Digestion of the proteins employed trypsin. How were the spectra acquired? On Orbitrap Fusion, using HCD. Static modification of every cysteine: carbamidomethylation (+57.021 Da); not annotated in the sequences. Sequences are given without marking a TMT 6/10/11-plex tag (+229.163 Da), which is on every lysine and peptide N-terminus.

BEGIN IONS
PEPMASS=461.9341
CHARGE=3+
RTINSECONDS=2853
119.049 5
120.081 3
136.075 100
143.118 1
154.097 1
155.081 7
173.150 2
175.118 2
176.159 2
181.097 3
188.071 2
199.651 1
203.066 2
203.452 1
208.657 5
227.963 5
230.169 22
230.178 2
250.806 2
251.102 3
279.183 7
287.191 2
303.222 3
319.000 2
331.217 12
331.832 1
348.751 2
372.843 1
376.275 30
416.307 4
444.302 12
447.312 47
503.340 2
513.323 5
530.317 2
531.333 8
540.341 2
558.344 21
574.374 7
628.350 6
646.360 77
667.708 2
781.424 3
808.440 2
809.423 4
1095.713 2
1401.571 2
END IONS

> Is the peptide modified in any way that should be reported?
Negative.

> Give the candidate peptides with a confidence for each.
- TISDYQAK: 99%

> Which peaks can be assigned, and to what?
* 136.075 = imm. Y
* 646.360 = b4
* 447.312 = y2
* 376.275 = y1
* 230.169 = intact tag
* 558.344 = y3-NH3
* 331.217 = b1
* 444.302 = b2
* 531.333 = b3
* 628.350 = b4-H2O
* 513.323 = b3-H2O
* 416.307 = a2
* 809.423 = b5
* 781.424 = a5
* 303.222 = a1
* 203.066 = internal SD
* 503.340 = a3

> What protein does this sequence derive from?
Kinesin-like protein (pav, Q8SXT9), residues 156 to 163.

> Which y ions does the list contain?
y1 and y2.

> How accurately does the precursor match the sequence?
Error in ppm: -0.5 (calculated m/z 461.9343).

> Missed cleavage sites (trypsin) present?
Missed sites: 0.